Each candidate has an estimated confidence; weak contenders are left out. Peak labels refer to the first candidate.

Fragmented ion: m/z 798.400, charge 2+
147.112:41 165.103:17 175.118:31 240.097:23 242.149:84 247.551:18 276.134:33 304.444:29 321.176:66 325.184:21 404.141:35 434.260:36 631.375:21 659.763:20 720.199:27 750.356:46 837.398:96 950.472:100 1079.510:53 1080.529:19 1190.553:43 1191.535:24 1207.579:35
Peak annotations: y1 +K 147.112; y3 +SS 321.176; y4 +I 434.260; y7 +SND 750.356; y8 +S 837.398; y9 +I 950.472; y10 +E 1079.510; y11 +Q 1207.579; b3 +GAL 242.149; y11-NH3 1190.553; int FQ 276.134; int SSND 404.141
Putative peptide: GALFQEISSNDISSK
Certainty: very high, 99%
Modifications: none
Molecular formula: C68H110N18O26
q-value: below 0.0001
Source protein: DNA repair endonuclease XPF (ERCC4, Q92889)
Taxon: Homo sapiens
Neutral mass: 1594.785 Da

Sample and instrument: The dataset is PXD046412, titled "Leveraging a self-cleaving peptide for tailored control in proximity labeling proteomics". Sample from Homo sapiens. The study tests a T2A self-cleaving peptide and a non-cleavable mutant as matched controls for TurboID proximity labeling, so that the protein of interest is present in both experimental and control setups. It is applied to find interactors of the glucocorticoid receptor and the SARS-CoV-2 nucleocapsid and NSP7 proteins in doxycycline-inducible human cells. Conditions of this sample: material: cells; extract: streptavidin pull-down of biotinylated proteins. Digestion was done with trypsin. The mass spectrometer was Q Exactive HF. These are deconvoluted peaks, so an ion of higher charge, the precursor included, can appear at its 1+ m/z.